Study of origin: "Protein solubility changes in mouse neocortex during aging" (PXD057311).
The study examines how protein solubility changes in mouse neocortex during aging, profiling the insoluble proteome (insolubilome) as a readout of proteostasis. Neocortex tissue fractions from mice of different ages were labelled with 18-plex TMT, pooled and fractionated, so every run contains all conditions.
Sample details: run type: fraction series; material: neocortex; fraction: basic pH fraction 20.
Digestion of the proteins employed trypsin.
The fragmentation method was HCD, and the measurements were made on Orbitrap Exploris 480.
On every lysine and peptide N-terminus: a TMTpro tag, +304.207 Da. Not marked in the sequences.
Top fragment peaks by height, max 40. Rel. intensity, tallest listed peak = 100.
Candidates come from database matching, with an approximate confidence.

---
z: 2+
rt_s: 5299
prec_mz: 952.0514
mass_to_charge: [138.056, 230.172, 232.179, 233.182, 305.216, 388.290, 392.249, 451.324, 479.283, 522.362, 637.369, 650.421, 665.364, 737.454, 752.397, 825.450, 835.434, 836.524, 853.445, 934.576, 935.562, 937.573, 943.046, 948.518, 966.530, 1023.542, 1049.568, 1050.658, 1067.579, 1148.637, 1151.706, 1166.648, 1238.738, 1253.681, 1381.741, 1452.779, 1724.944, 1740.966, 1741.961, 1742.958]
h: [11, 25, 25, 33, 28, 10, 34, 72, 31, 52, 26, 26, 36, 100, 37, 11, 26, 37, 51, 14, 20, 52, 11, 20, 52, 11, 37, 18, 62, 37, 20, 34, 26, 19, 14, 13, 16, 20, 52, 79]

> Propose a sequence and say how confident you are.
SSWSTLTVSQAK
Estimated probability: 99%

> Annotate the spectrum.
- 451.324: y1
- 522.362: y2
- 650.421: y3
- 737.454: y4
- 836.524: y5
- 937.573: y6
- 1050.658: y7
- 1151.706: y8
- 1238.738: y9
- 392.249: b1
- 479.283: b2
- 665.364: b3
- 752.397: b4
- 853.445: b5
- 966.530: b6
- 1067.579: b7
- 1166.648: b8
- 1253.681: b9
- 1381.741: b10
- 1452.779: b11
- 835.434: b5-H2O
- 948.518: b6-H2O
- 1049.568: b7-H2O
- 1148.637: b8-H2O
- 637.369: a3
- 825.450: a5
- 943.046: p-H2O 2+
- 305.216: tag ion

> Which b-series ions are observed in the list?
b1, b2, b3, b4, b5, b6, b7, b8, b9, b10 and b11.

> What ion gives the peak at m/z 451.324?
m/z 451.324, ion y1, the last residue (K), charge 1+.

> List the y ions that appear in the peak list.
y1, y2, y3, y4, y5, y6, y7, y8 and y9.

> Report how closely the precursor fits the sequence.
The theoretical m/z is 952.0427, which gives an error of +9.2 ppm.